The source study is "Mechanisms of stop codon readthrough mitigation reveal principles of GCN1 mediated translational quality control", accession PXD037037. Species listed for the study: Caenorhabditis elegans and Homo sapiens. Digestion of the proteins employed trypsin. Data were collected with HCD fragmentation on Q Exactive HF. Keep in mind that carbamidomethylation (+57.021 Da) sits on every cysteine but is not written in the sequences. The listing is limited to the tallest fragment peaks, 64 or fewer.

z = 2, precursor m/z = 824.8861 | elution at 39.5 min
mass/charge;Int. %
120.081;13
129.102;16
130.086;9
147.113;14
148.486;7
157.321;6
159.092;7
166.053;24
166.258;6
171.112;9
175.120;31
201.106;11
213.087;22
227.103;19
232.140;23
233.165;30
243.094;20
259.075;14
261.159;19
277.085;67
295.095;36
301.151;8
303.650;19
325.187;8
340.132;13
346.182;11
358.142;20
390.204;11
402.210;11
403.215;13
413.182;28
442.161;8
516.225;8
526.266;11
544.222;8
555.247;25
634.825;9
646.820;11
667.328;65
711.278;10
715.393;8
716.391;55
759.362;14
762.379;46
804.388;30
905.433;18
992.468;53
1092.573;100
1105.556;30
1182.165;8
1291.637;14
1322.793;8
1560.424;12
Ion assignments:
mz,ion
159.092,imm W
175.120,y1
201.106,a2
340.132,b3-H2O
346.182,y3
358.142,b3
413.182,internal PEW
516.225,a4
526.266,internal PEWL
544.222,b4
667.328,y6
759.362,y13(2+)
804.388,y7
905.433,y8
992.468,y9
1105.556,y10
1291.637,y11
Top candidate: MPEWLSTHPSHGNR
Match confidence: 0.99
Next best: none in contention
Mods: none
Calculated monoisotopic mass: 1647.7576 Da
Matched intensity: 34%
Measured neutral mass: 1647.758 Da
Residues whose order the peaks leave open: P2-E3, P9-H11, G12-N13